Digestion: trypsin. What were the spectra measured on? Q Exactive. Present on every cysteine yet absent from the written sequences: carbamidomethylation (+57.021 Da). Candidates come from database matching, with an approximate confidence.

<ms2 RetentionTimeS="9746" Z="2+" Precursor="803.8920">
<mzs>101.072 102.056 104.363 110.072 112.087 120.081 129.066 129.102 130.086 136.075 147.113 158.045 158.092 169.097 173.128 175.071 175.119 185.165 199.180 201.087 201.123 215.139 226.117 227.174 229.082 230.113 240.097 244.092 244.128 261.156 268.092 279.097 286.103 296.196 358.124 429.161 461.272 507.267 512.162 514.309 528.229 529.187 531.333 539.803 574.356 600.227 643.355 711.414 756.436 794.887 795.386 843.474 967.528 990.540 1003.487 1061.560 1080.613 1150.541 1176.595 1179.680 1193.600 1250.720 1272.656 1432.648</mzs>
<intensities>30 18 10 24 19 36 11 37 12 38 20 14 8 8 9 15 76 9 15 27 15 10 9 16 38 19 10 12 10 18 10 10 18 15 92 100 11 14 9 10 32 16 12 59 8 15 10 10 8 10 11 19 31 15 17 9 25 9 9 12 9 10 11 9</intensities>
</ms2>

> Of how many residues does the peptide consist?
13 amino acid residues.

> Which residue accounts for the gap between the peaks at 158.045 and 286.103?
They sit 128.058 apart, and that matches glutamine (Q) (residue mass 128.059).

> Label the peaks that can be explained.
175.119 -> y1+ +R, 531.333 -> y4+ +SLR, 539.803 -> y9++, 158.045 -> b1+ +(fo)-E, 286.103 -> b2+ +Q, 529.187 -> b4+ +QD, 600.227 -> b5+ +A, 158.092 -> y1-NH3+, 514.309 -> y4-NH3+, 643.355 -> y5-NH3+, 756.436 -> y6-NH3+, 843.474 -> y7-NH3+, 990.540 -> y8-NH3+, 1061.560 -> y9-NH3+, 1176.595 -> y10-NH3+, 268.092 -> b2-H2O+, 512.162 -> b4-NH3+, 794.887 -> parent-H2O++, 795.386 -> parent-NH3++, 101.072 -> immonium Q, 102.056 -> immonium E, 112.087 -> immonium R-NH3, 120.081 -> immonium F

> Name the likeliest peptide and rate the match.
1. (fo)-EQQDAFSLESLRR	90%

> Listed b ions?
b1, b2, b4 and b5.

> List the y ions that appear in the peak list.
y1, y4 and y9.

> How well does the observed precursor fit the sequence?
Against the calculated m/z of 803.8946, the error is -3.3 ppm.

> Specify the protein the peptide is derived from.
Acetyl-CoA C-acyltransferase (L490_4778, A0ABR4RIR6), residues 175 to 187.